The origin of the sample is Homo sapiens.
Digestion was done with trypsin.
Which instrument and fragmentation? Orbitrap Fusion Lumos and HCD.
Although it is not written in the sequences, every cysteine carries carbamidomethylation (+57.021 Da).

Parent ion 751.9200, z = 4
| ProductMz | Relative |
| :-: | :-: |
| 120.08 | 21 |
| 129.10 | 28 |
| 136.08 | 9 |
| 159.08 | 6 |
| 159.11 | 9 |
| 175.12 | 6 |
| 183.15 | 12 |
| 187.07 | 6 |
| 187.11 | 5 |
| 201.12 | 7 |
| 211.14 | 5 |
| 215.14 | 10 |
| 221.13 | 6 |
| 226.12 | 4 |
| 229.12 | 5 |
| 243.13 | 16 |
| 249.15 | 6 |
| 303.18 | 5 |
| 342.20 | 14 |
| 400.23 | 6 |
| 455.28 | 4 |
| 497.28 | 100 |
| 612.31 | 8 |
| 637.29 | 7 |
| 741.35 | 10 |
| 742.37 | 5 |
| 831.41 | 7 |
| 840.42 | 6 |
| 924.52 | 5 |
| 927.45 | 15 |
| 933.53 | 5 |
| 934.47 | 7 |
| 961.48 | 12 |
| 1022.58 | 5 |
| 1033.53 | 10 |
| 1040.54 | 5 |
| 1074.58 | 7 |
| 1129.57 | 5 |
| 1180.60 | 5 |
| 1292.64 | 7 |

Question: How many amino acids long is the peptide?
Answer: The peptide is 28 residues long.

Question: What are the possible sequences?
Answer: IEVIKPGDLGVDLTSKLSVISVEDPPQR
Estimated confidence: secure

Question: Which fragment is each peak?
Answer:
- internal-SV-CO, 159.11
- y1, 175.12
- internal-SV, 187.11
- internal-LS, 201.12
- a2, 215.14
- internal-PQ, 226.12
- internal-EV, 229.12
- b2, 243.13
- y4(2+), 249.15
- y2, 303.18
- b3, 342.20
- y3, 400.23
- b4, 455.28
- y4, 497.28
- y5, 612.31
- y6, 741.35
- y7, 840.42
- b18-H2O(2+), 924.52
- y8, 927.45
- b18(2+), 933.53
- b10, 1022.58
- y9, 1040.54
Looks chimeric with: VAEEHAPSIVFIDEIDAIGTK, 3+, precursor 752.06. Ions: b6 637.29, b9 934.47, y9 961.48, b10 1033.53, b11 1180.60